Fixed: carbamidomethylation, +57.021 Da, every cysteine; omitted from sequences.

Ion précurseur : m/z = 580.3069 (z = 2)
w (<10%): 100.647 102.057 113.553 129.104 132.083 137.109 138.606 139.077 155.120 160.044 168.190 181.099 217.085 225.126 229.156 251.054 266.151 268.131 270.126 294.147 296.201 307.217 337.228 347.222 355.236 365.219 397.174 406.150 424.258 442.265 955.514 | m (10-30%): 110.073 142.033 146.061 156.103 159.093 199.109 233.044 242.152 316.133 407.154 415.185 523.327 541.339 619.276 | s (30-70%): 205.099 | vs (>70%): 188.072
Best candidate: [+26.0157]-SKLSVPTSEW [very likely]
Theoretical neutral mass: 1158.5921 Da | Explained intensity: 38% | Cleavages seen: 5 of 9 | Order taken from the database: S1-K2, P6-E9
Annotation:
- y1+, 205.099
- y5+, 619.276
- y2-H2O+, 316.133
- imm. W, 159.093
- b5-H2O+, 523.327
- int(PTSE), 415.185
- b5+, 541.339
- b2+, 242.152
- imm. E, 102.057
- b4-H2O+, 424.258
- b2-NH3+, 225.126
- b3-H2O+, 337.228
- b3+, 355.236
- b4+, 442.265
- b9+, 955.514

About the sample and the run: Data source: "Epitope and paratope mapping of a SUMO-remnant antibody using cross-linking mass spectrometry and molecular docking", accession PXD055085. Sample from Oryctolagus sp. 'Rabbit_OD'. Antibody denatured in SDC/TCEP, alkylated with chloroacetamide, digested with various proteases (trypsin, chymotrypsin, LysC, GluC, AspN, others); antibody-peptide complexes cross-linked with DSS, DSSO or TBDSPP; nanoLC-MS/MS on Orbitrap instruments, some with FAIMS. The digest was prepared with chymotrypsin.